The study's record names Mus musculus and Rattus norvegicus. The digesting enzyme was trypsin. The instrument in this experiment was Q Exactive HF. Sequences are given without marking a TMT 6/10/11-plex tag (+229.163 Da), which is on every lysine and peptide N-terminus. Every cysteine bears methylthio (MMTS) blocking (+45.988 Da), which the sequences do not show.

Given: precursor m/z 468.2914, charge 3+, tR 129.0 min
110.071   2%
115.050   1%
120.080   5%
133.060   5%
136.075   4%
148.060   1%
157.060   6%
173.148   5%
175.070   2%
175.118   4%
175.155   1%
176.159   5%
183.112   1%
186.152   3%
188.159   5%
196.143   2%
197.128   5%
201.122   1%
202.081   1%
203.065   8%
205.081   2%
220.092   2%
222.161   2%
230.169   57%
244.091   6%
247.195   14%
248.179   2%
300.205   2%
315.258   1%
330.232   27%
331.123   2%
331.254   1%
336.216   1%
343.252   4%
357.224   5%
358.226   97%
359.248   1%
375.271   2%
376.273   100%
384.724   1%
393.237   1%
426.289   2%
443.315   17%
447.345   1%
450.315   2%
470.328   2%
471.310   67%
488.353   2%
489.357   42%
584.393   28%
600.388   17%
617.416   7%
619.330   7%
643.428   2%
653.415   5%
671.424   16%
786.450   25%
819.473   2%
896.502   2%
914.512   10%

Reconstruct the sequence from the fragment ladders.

Charge 3+ and m/z 468.2914 put the neutral mass of the precursor at 1401.852 Da.

From the C-terminus, the y series, with water plus one proton (19.018) as its origin:
y1 376.273: +357.255 = K(+229.16)
y2 489.357: +113.084 = L/I
y3 617.416: +128.059 = Q
y5 819.473: +202.057 = a gap, perhaps D + S
The last y ion falls 583.39 short of MH+, which corresponds to a gap, left open

b series, read from the N-terminus, starting from a proton (1.007):
b1 358.226: +357.219 = Q with the terminal +229.16
b2 471.310: +113.084 = L/I
b3 584.393: +113.083 = L/I
b4 671.424: +87.031 = S
b5 786.450: +115.026 = D
b6 914.512: +128.062 = Q
MH+ less water exceeds the last b ion by 470.34, corresponding to a gap, perhaps K(+229.16) + L/I

The matched peptide reads QILSDQLK and has a calculated mass of 1401.860 Da. Telling L from I takes more than these masses.

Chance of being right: 0.99
Identified fragments: 175.070: int SD-CO | 183.112: int LS-H2O | 201.122: int LS | 203.065: int SD | 230.169: whole tag | 244.091: int DQ | 330.232: a1 | 331.123: int SDQ | 358.226: b1 | 359.248: y1-NH3 | 376.273: y1 | 443.315: a2 | 471.310: b2 | 489.357: y2 | 584.393: b3 | 600.388: y3-NH3 | 617.416: y3 | 643.428: a4 | 653.415: b4-H2O | 671.424: b4 | 786.450: b5 | 819.473: y5 | 896.502: b6-H2O | 914.512: b6